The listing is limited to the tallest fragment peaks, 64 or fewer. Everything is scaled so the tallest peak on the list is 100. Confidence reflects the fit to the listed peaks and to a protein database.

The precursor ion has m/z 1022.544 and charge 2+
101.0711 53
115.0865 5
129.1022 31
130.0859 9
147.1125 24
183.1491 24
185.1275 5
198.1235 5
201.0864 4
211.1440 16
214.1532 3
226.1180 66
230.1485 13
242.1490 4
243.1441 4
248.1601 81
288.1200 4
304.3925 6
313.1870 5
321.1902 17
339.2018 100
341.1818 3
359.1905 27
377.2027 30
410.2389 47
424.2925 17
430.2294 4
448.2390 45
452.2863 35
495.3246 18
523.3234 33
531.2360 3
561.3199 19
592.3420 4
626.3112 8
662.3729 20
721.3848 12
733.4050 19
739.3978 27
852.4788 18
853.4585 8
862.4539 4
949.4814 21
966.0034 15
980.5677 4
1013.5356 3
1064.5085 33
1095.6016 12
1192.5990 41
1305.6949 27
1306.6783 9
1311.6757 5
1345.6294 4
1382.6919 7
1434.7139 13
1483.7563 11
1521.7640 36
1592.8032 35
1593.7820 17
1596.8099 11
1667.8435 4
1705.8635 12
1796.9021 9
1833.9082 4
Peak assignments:
- 147.11: y1
- 248.16: y2
- 377.20: y3
- 448.24: y4
- 561.32: y5
- 662.37: y6
- 733.41: y7
- 862.45: y8
- 949.48: y9
- 1064.51: y10
- 1192.60: y11
- 1305.69: y12
- 1434.71: y13
- 1521.76: y14
- 1592.80: y15
- 1705.86: y16
- 853.46: y16 2+
- 966.00: y18 2+
- 211.14: b2
- 339.20: b3
- 452.29: b4
- 523.32: b5
- 739.40: b7
- 852.48: b8
- 980.57: b9
- 1095.60: b10
- 1311.68: b12
- 1382.69: b13
- 1483.76: b14
- 1796.90: b17
- 129.10: y1-H2O
- 130.09: y1-NH3
- 230.15: y2-H2O
- 359.19: y3-H2O
- 430.23: y4-H2O
- 321.19: b3-H2O
- 592.34: b6-H2O
- 721.38: b7-H2O
- 183.15: a2
- 424.29: a4
- 495.32: a5
- 1013.54: precursor-H2O 2+
- 185.13: int LA
- 198.12: int PQ-CO
- 201.09: int EA
- 214.15: int QL-CO
- 226.12: int PQ
- 242.15: int QL
- 288.12: int ASE
- 313.19: int QLA
- 410.24: int PQLA
- 626.31: int PQLASE
- 101.07: imm(Q)
Peptide: LPQLASELKDSEATLAETK
Posterior probability: 99%
Competing matches: nothing close
Formula: C88H150N22O33
Calculated mass: 2043.0736 Da
Explained intensity: 94%
Bonds covered: 18 of 18
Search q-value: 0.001
Protein: Uncharacterized protein (PCOR1329_LOCUS33872, A0ABN9SYR4)
Order taken from the database: none

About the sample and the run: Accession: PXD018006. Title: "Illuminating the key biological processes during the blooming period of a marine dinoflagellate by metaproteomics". Species: Prorocentrum donghaiense. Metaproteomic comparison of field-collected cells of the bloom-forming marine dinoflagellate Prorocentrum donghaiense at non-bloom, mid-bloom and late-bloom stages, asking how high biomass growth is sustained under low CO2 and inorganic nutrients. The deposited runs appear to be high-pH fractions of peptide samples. Conditions of this sample: material: cells (field phytoplankton); setting: coastal sea, dinoflagellate bloom area; extract: tryptic peptides, high-pH reversed-phase fraction. The proteins were cleaved with trypsin. Instrument: Q Exactive HF; fragmentation: HCD.